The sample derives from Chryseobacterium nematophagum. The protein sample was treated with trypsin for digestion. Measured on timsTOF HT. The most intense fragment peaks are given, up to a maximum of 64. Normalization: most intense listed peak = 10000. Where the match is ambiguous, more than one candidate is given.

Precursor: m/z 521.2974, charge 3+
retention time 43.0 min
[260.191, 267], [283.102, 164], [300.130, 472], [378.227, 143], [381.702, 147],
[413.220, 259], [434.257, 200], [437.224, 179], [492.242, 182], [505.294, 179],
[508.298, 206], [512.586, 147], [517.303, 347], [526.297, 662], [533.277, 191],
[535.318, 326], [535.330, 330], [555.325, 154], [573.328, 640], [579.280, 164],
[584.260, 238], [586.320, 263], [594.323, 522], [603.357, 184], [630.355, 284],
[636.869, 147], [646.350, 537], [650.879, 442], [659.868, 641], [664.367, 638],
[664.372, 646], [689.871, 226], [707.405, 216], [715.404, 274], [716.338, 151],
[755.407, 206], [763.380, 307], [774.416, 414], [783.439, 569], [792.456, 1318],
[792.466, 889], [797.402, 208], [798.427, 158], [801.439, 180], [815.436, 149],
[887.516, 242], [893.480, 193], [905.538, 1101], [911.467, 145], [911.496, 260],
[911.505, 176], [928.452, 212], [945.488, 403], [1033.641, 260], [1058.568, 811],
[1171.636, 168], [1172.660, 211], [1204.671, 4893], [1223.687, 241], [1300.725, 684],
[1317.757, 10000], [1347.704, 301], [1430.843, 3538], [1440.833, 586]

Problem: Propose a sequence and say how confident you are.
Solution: MLLGNQLKEQFLK 99%

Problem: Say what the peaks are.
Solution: y4 at 535.32, y5 at 664.37, y6 at 792.47, y7 at 905.54, y8++ at 517.30, y10 at 1204.67, y11 at 1317.76, y12 at 1430.84, y5-H2O at 646.35, y8-H2O++ at 508.30, y10-NH3++ at 594.32, y11-NH3 at 1300.73, y11-NH3++ at 650.88, y12-NH3++ at 707.41, internal-GNQ at 300.13